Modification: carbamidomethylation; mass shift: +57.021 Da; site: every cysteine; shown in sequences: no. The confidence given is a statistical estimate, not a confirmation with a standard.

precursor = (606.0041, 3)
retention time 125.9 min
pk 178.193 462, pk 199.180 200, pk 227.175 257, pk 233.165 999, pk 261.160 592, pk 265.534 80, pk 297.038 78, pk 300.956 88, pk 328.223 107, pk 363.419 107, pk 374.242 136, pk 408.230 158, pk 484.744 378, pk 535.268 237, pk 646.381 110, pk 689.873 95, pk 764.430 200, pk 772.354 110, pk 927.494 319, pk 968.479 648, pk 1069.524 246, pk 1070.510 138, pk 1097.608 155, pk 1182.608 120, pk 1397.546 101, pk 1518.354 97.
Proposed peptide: LFFILLTPVNHSTADK [probable, 90%]
Elemental formula: C86H134N20O23
Monoisotopic mass: 1814.9931 Da
Precursor mass error: -1.4 ppm
Matched intensity: 67%
Backbone bonds with an ion: 6 of 15
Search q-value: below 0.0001
From protein: Intermembrane lipid transfer protein VPS13A (VPS13A, Q96RL7)
Residues whose order the peaks leave open: L1-F2, P8-V9, N10-K16
Explained peaks:
pk 178.193 462 "unknown", pk 199.180 200 "internal IL-28", pk 227.175 257 "internal IL", pk 233.165 999 "a2", pk 261.160 592 "b2", pk 265.534 80 "unknown", pk 297.038 78 "unknown", pk 300.956 88 "unknown", pk 328.223 107 "internal LLT", pk 363.419 107 "unknown", pk 374.242 136 "internal FIL", pk 408.230 158 "b3", pk 484.744 378 "y9^2+", pk 535.268 237 "y10^2+", pk 646.381 110 "unknown", pk 689.873 95 "unknown", pk 764.430 200 "unknown", pk 772.354 110 "y7", pk 927.494 319 "unknown", pk 968.479 648 "y9", pk 1069.524 246 "y10", pk 1070.510 138 "unknown", pk 1097.608 155 "unknown", pk 1182.608 120 "y11", pk 1397.546 101 "unknown", pk 1518.354 97 "unknown".

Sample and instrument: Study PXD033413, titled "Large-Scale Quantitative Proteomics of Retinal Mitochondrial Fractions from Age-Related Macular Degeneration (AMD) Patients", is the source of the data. Sample from Homo sapiens. Protease used: trypsin. Instrument | Orbitrap Fusion Lumos.